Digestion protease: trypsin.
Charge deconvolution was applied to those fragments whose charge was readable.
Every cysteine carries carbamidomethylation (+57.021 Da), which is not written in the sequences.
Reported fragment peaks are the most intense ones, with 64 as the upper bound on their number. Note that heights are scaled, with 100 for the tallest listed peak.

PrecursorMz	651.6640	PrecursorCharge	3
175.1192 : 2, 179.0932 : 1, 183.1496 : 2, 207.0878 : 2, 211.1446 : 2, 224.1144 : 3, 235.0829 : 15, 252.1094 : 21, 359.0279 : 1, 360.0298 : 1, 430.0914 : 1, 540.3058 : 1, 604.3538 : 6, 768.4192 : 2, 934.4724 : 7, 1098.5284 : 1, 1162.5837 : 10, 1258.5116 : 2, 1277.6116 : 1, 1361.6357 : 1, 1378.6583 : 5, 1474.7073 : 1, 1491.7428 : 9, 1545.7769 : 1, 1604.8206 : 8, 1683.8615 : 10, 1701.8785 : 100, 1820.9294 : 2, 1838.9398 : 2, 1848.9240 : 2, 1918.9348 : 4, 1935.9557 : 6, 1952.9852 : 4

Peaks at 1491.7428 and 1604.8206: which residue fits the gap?
The two peaks differ by 113.0778; this matches leucine or isoleucine (L/I), residue mass 113.0841.

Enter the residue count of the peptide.
Number of residues: 17.

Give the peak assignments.
175.1192 [y1] | 183.1496 [internal PL-CO] | 211.1446 [internal PL] | 224.1144 [a2] | 235.0829 [b2-NH3] | 252.1094 [b2] | 540.3058 [internal PLLTD] | 604.3538 [y5] | 934.4724 [y8] | 1162.5837 [y10] | 1277.6116 [y11] | 1361.6357 [y12-NH3] | 1378.6583 [y12] | 1474.7073 [y13-NH3] | 1491.7428 [y13] | 1604.8206 [y14] | 1683.8615 [y15-H2O] | 1701.8785 [y15] | 1820.9294 [y16-H2O] | 1838.9398 [y16] | 1952.9852 [precursor]

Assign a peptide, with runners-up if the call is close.
NHPLLTDLDNTDSVSRR (0.99)

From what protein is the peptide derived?
Putative rRNA methyltransferase (LOC113506023, A0A7E5WV27, Trichoplusia ni), residues 520 to 536.